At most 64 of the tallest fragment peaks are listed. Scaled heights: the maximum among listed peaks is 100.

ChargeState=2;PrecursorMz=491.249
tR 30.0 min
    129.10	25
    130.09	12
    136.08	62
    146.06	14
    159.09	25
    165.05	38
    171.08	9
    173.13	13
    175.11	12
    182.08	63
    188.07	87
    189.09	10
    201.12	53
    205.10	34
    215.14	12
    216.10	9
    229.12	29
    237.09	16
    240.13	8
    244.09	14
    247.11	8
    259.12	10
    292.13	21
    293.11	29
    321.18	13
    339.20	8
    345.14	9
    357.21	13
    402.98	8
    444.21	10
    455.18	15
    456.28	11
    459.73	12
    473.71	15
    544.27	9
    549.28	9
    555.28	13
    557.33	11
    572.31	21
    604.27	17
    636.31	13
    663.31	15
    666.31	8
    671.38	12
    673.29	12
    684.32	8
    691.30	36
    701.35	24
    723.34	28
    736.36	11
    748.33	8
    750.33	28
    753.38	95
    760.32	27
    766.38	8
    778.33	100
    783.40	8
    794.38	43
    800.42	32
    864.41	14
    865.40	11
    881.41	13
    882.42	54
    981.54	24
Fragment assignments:
y1: 182.08
y6: 753.38
y7: 882.42
b2: 229.12
b3: 357.21
b4: 456.28
b5: 557.33
b6: 671.38
b7: 800.42
y2-H2O: 293.11
y6-NH3: 736.36
y7-H2O: 864.41
y7-NH3: 865.40
b3-H2O: 339.20
a2: 201.12
internal-TNE: 345.14
internal-VTNE: 444.21
immonium Y: 136.08
Best candidate: VEKVTNEY (0.99)
Mods: none
Share of listed intensity explained: 37%
Backbone bonds with an ion: 7 of 7
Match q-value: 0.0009
Protein match: NAD kinase 2, mitochondrial (NADK2, Q4G0N4)
Stretches of unproven order: none

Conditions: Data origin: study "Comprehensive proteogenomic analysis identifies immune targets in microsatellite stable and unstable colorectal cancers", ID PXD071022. The sample material stems from Homo sapiens. Conditions of this sample: material: primary tumor tissue (large intestine); clinical group: colorectal adenocarcinoma; extract: HLA class I peptides (W6/32 immunoprecipitation). No digest: the peptides were measured without adding a protease. Mass spectrometer: Orbitrap Ascend.